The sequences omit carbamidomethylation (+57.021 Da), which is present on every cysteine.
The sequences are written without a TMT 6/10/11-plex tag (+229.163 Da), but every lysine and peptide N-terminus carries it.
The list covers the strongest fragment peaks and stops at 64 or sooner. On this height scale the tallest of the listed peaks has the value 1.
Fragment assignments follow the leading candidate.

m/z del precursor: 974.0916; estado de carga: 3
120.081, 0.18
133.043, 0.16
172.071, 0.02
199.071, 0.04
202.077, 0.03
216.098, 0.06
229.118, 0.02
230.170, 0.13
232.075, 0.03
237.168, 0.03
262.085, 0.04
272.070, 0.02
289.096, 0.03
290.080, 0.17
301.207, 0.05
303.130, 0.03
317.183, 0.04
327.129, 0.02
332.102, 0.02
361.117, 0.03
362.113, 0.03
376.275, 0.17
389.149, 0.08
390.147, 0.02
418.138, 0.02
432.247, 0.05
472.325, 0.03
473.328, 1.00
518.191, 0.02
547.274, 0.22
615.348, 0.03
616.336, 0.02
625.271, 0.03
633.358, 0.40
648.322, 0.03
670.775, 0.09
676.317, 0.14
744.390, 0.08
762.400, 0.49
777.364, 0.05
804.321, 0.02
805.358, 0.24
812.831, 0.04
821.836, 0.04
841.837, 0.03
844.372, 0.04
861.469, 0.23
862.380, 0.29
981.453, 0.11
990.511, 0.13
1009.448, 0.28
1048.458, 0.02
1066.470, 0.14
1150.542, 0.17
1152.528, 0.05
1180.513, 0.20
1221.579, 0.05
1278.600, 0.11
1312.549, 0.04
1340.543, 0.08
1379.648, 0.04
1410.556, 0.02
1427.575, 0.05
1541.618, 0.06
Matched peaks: 473.33 [y2] | 762.40 [y4] | 633.36 [y3] | 862.38 [b6] | 1009.45 [b7] | 805.36 [b5] | 861.47 [y5] | 547.27 [b3] | 1180.51 [b9] | 120.08 [F immonium] | 376.28 [y1] | 1150.54 [y7] | 290.08 [internal CE] | 133.04 [C(cam) immonium] | 1066.47 [b8] | 676.32 [b4] | 230.17 [whole tag] | 990.51 [y6] | 981.45 [a7] | 1278.60 [y9] | 744.39 [y4-H2O] | 1340.54 [b10] | 389.15 [internal CEV] | 216.10 [internal NT] | 1541.62 [b12] | 1427.58 [b11] | 1221.58 [y8] | 777.36 [a5] | 301.21 [b1] | 432.25 [b2] | 262.09 [internal CE-CO] | 1312.55 [a10] | 844.37 [b6-H2O] | 317.18 [y3++] | 1379.65 [y10] | 289.10 [internal GAC] | 237.17 [y2++] | 615.35 [y3-H2O] | 232.08 [internal AC] | 361.12 [internal ACE] | 362.11 [internal NCS] | 648.32 [a4] | 303.13 [internal SNT] | 332.10 [internal GNC] | 229.12 [internal EV] | 172.07 [internal GN] | 1410.56 [b11-NH3] | 616.34 [y3-NH3] | 518.19 [internal CEVE] | 390.15 [internal TGAC] | 418.14 [internal GACE] | 1048.46 [b8-H2O] | 272.07 [internal CE-H2O]
Best candidate: AMDEEGFGNCSNTGACEVECPK, 99%
PTMs: only the fixed ones
Theoretical neutral mass: 2919.2549 Da
Precursor error: -0.7 ppm
Intensity explained: 94%
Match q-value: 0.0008
Residues whose order the peaks leave open: none

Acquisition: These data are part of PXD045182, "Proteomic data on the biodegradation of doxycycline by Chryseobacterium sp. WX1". Sampled organism(s): Chryseobacterium sp. P567. Conditions of this sample: strain: WX1; material: cells; time: 24 h; medium: doxycycline degradation medium. Enzymatic digestion was performed using trypsin. Instrument and fragmentation method: Orbitrap Exploris 480, HCD.